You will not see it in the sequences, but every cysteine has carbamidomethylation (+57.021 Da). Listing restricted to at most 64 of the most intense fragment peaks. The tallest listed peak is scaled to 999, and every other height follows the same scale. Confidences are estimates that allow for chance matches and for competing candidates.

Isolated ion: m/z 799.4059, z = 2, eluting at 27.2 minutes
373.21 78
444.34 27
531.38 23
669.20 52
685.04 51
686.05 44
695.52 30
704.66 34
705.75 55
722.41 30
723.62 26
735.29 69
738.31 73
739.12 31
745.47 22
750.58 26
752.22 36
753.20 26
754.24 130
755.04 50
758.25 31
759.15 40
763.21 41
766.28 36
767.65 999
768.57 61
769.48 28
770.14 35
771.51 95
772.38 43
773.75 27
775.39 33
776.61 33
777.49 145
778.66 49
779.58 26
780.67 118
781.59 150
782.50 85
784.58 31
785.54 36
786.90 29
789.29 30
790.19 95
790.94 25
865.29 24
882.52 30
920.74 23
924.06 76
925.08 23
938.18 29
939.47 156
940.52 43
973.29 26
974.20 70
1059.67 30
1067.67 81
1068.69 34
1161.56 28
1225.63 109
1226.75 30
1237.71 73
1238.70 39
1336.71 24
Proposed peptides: {"M(ox)NVGIKGFGAYAPEK": "near certain"}
Theoretical neutral mass: 1596.7970 Da | Bonds covered: 8 of 14 | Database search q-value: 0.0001 | From protein: Beta-ketoacyl-[acyl-carrier-protein] synthase III (fabH, P68795) | Residues: 1-15 | Neutral mass: 1596.797 Da
Peaks accounted for: y3 +PEK (373.21); y4 +A (444.34); y7 +GAY (735.29); y8 +F (882.52); y9 +G (939.47); y10 +K (1067.67); y12 +GI (1237.71); y13 +V (1336.71); b5 (531.38); b12 (1225.63); parent-H2O(2+) (790.19); y9 iso1 (940.52); y10 iso1 (1068.69); b12 iso1 (1226.75); y12 iso1 (1238.70)

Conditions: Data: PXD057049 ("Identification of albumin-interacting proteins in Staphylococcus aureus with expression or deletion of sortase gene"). Sample source (organism): Staphylococcus aureus. Recorded for this sample: genotype: wild type; treatment: albumin bait; extract: albumin pull-down. Enzyme used for proteolysis: trypsin. Instrument: LTQ Orbitrap Elite (fragmentation by CID). MS2 resolution: low (0.5 m/z tolerance).